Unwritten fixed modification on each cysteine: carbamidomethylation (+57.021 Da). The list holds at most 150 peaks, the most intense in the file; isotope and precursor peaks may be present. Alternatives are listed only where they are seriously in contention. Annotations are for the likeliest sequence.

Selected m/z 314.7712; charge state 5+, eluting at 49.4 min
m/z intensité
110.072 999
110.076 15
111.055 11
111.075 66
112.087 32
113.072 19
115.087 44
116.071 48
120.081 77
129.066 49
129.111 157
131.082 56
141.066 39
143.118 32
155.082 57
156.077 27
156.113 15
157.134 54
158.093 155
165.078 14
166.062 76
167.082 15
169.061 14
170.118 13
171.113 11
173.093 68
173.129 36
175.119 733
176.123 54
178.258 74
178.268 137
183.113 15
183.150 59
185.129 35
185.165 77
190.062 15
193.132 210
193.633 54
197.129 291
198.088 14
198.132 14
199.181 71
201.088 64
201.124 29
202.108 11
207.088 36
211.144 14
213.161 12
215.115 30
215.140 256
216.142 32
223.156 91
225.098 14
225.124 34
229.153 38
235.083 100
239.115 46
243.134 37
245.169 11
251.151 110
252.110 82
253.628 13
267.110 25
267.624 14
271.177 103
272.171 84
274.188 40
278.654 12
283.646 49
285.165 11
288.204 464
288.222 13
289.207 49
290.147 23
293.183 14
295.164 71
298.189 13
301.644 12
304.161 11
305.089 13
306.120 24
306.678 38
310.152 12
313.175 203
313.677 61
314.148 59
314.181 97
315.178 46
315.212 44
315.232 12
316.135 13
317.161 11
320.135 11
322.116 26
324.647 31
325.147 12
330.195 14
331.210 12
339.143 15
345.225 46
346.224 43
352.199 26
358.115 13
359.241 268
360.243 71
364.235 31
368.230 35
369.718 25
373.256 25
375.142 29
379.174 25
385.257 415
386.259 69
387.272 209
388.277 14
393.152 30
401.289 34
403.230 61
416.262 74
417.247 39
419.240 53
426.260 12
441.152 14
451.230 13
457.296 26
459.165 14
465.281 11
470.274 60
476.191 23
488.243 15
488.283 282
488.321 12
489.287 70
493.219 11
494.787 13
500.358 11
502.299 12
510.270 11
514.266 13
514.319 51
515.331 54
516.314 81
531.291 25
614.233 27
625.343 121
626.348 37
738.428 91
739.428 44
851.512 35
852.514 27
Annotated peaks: Imm-H (110.072) | Imm-H+i (111.075) | Imm-R-NH3 (112.087) | internal AT-H2O (155.082) | internal AL-CO (157.134) | a2 (158.093) | b2-NH3 (169.061) | internal AT (173.093) | y1 (175.119) | y1+i (176.123) | internal AL (185.129) | internal EA (201.088) | internal HS-H2O (207.088) | internal HL-CO (223.156) | internal HS (225.098) | internal TH (239.115) | internal HL (251.151) | internal NH (252.110) | internal HE (267.110) | y2-NH3 (271.177) | y2 (288.204) | y2+i (289.207) | b3-NH3 (306.120) | internal ATH (310.152) | y8³⁺ (330.195) | internal NHS (339.143) | internal THL (352.199) | y3 (359.241) | y3+i (360.243) | internal HLL (364.235) | y6²⁺ (369.718) | b4-NH3 (393.152) | y7²⁺ (426.260) | internal LHEA (451.230) | internal THLL (465.281) | y4-H2O (470.274) | y4 (488.283) | y4+i (489.287) | y8²⁺ (494.787) | y5 (625.343) | y5+i (626.348) | y6 (738.428) | y6+i (739.428) | y7 (851.512) | y7+i (852.514)
Plausible peptides:
  ANHSATHLLHEALR (confident, 99%)
Elemental formula: C67H108N24O20
Monoisotopic mass: 1568.8172 Da
Bond coverage: 8 of 13
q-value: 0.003
From protein: Alanine--tRNA ligase (alaS, Q2K7T4)
Position in protein: 560-573
Order taken from the database: A1-T6

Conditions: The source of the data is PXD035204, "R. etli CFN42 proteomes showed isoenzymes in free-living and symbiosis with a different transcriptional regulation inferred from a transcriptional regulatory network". Taxonomy: Rhizobium etli CFN 42. Sample details: strain: CFN42; material: free-living cells; setting: free-living culture; time: 6 h growth; medium: minimal medium with ammonium chloride and succinate. Digestion protease: trypsin. Mass spectrometer LTQ, fragmentation HCD.